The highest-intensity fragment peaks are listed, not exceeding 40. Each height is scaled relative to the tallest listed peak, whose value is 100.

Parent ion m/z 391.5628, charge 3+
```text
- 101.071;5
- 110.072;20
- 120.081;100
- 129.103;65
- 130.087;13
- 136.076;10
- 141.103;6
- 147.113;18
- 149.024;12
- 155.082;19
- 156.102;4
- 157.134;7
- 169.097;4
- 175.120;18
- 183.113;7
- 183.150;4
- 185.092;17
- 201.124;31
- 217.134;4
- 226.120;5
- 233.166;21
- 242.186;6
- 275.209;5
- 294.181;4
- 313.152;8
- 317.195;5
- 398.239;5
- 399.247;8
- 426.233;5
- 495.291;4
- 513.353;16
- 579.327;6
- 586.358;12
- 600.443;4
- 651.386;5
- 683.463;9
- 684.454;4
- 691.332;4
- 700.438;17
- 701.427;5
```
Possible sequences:
- FLDPPTNLKK (confidence 0.90)
Calculated mass: 1171.6601 Da | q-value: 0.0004 | Observed mass: 1171.667 Da
Annotation:
```text
- 101.071;5 <unassigned>
- 110.072;20 <unassigned>
- 120.081;100 <imm F>
- 129.103;65 <y1-H2O>
- 130.087;13 <y1-NH3>
- 136.076;10 <unassigned>
- 141.103;6 <unassigned>
- 147.113;18 <y1>
- 149.024;12 <unassigned>
- 155.082;19 <unassigned>
- 156.102;4 <unassigned>
- 157.134;7 <unassigned>
- 169.097;4 <unassigned>
- 175.120;18 <unassigned>
- 183.113;7 <unassigned>
- 183.150;4 <unassigned>
- 185.092;17 <unassigned>
- 201.124;31 <unassigned>
- 217.134;4 <unassigned>
- 226.120;5 <unassigned>
- 233.166;21 <a2>
- 242.186;6 <unassigned>
- 275.209;5 <y2>
- 294.181;4 <unassigned>
- 313.152;8 <internal PTN>
- 317.195;5 <unassigned>
- 398.239;5 <unassigned>
- 399.247;8 <y7 2+>
- 426.233;5 <internal PTNL>
- 495.291;4 <unassigned>
- 513.353;16 <unassigned>
- 579.327;6 <unassigned>
- 586.358;12 <y5-NH3>
- 600.443;4 <unassigned>
- 651.386;5 <internal PPTNLK>
- 683.463;9 <unassigned>
- 684.454;4 <unassigned>
- 691.332;4 <unassigned>
- 700.438;17 <y6>
- 701.427;5 <unassigned>
```

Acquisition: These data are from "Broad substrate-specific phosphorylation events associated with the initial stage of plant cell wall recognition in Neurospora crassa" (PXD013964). Biological source: Neurospora crassa. Conditions of this sample: strain: FGSC 2489; genotype: wild type; medium: Vogel's salts, pre-grown on 2% sucrose; treatment: cellobiose; dose: 0.5%; time: 2 minute. For digestion, trypsin was used. Note that the instrument was Q Exactive.